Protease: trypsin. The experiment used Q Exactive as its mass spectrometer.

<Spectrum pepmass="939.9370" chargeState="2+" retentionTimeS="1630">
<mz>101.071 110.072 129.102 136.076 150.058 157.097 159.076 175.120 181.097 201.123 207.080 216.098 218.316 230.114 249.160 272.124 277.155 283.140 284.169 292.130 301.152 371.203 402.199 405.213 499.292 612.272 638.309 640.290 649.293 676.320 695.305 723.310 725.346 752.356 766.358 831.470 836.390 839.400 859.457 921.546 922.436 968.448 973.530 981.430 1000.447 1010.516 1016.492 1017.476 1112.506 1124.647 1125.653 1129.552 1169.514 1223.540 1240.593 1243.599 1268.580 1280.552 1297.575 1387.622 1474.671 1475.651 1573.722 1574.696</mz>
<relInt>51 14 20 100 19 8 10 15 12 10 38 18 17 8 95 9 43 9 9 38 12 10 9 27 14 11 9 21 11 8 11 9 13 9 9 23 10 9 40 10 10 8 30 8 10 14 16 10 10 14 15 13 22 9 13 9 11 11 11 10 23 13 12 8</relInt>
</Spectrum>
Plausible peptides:
1. IYQSTTNAHINTGDGVGM	0.99
PTMs: none; Monoisotopic mass: 1877.8578 Da; Bond coverage: 10 of 17; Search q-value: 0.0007; Measured neutral mass: 1877.859 Da; Residues whose order the peaks leave open: I1-Y2, T5-A8, T12-G15
Ion assignments: 101.07 (imm(Q)), 110.07 (imm(H)), 136.08 (imm(Y)), 150.06 (y1), 207.08 (y2), 249.16 (a2), 272.12 (DGV internal), 277.16 (b2), 405.21 (b3), 676.32 (b6-H2O), 1000.45 (y10), 1016.49 (b9), 1129.55 (b10), 1243.60 (b11), 1268.58 (y13-H2O), 1387.62 (y14), 1474.67 (y15), 1573.72 (b15)